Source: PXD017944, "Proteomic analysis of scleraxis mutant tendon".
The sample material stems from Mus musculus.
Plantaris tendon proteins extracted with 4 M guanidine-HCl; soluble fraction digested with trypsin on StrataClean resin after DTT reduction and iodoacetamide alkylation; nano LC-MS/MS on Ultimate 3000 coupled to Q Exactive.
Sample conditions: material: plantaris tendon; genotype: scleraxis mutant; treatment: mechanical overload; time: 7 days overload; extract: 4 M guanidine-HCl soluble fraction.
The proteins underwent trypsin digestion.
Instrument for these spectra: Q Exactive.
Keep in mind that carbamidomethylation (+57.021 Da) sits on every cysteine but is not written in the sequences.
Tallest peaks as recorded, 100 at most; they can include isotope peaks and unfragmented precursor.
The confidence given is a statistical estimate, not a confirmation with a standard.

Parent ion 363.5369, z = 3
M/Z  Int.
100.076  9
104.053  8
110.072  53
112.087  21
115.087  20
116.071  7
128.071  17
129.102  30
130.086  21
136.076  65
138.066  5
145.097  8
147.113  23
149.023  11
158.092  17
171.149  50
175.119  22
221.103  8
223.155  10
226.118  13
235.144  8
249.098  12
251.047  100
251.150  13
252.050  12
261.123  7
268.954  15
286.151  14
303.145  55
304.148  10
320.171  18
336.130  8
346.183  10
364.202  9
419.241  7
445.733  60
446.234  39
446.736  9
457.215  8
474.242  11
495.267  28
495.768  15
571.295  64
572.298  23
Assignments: 175.119 y1 +R, 346.183 y4 +GGG, 474.242 y5 +Q, 571.295 y6 +P, 286.151 y6++, 445.733 y8++ +YR, 495.267 y9++ +V, 158.092 y1-NH3, 457.215 y5-NH3, 171.149 a2, 226.118 internal-PQ, 320.171 internal-YR, 419.241 internal-VYR, 112.087 immonium R-NH3, 136.076 immonium Y, 446.234 y8++ M+1, 446.736 y8++ M+2, 495.768 y9++ M+1, 572.298 y6 M+1
Hits:
1. VVYRPQGGGR, high
Calculated mass: 1087.5887 Da | Share of listed intensity explained: 51% | Taxon: Mus musculus | Measured neutral mass: 1087.589 Da | Order not shown by the fragments: Y3-R4